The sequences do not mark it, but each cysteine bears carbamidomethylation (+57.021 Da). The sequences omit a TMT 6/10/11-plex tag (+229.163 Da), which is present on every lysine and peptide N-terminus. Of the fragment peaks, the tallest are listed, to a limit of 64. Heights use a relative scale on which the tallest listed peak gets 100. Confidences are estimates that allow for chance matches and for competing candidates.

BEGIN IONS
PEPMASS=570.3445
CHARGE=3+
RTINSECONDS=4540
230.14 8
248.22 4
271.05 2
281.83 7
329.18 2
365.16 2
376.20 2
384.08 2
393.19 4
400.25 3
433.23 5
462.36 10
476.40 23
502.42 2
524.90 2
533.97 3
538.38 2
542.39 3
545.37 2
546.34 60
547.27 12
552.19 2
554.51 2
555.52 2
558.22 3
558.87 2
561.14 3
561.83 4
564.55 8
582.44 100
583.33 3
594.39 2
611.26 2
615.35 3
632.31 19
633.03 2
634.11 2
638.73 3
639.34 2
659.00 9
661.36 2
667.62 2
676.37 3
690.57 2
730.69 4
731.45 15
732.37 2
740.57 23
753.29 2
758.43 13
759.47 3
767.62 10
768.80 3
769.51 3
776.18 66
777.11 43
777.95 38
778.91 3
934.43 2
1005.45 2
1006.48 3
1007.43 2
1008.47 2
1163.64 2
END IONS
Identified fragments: 376.20 = y1 +K, 433.23 = y2 +G, 546.34 = y3 +L, 661.36 = y4 +D, 758.43 = y5 +P, 615.35 = y7(2+) +NK, 659.00 = y8(2+) +S, 393.19 = b1 +Y, 594.39 = b3 +SN, 476.40 = b4(2+) +K, 1163.64 = b6 +PD, 582.44 = b6(2+), 667.62 = b8(2+) +LG, 462.36 = b2-18, 564.55 = precursor-18(3+), 547.27 = y3+i, 759.47 = y5+i
Candidates:
* YSNKPDLGK 0.99
Modifications: only the fixed ones; Elemental formula: C69[13C]12H132N15[15N]3O21; Precursor error: -0.7 ppm; Explained intensity: 45%; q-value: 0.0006; Source protein: Collagen alpha-6(VI) chain (Col6a6, Q8C6K9); Protein positions: 492-500

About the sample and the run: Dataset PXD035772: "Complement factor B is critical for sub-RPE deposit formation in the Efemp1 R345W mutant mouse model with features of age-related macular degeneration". Source organism: Mus musculus. The protease here was trypsin. Mass spectrometer: Orbitrap Fusion Lumos. Fragmentation method: CID. MS2 resolution: low (0.5 m/z tolerance).